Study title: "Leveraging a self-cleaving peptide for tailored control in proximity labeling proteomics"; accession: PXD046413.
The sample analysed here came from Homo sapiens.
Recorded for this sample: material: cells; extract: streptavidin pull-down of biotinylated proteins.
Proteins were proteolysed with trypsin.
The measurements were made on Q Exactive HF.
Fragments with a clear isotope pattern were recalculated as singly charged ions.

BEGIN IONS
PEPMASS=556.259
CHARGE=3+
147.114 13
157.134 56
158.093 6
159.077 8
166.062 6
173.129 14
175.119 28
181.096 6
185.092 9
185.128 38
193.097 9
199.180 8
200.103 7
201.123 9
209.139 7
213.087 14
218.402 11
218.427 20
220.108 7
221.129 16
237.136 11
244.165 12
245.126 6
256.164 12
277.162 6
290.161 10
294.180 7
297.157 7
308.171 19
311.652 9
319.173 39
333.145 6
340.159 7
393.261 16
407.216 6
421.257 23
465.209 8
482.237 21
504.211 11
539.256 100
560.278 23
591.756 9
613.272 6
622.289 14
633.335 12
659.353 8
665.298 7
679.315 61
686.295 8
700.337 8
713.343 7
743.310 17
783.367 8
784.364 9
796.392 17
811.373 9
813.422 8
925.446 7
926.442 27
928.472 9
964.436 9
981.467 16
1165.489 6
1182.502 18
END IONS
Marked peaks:
- 175.12: y1+ +R
- 319.17: y3+ +GS
- 482.24: y4+ +Y
- 539.26: y5+ +G
- 686.30: y6+ +M[+15.9949]
- 743.31: y7+ +G
- 185.13: b2+ +IA
- 421.26: b4+ +VH
- 633.34: b6+ +PD
- 796.39: b7+ +Y
- 981.47: b9+ +QG
- 158.09: y1-NH3+
- 245.13: y2-NH3+
- 465.21: y4-NH3+
- 622.29: y6-CH4SO+
- 679.32: y7-CH4SO+
- 308.17: b6-H2O++
- 964.44: b9-NH3+
- 157.13: a2+
- 393.26: a4+
- 185.09: int. PD-CO
- 209.14: int. VH-CO
- 213.09: int. PD
- 237.14: int. VH
- 504.21: int. PDYQ
Peptide matches:
1. IAVHPDYQGM[+15.9949]GYGSR	confident, 99%
Theoretical neutral mass: 1665.7569 Da; Share of listed intensity explained: 60%; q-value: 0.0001; Source protein: RNA cytidine acetyltransferase (NAT10, Q9H0A0); Location: 629-643; Taxon: Homo sapiens; Precursor neutral mass: 1665.755 Da; Stretches of unproven order: I1-A2, V3-H4, P5-D6, G13-S14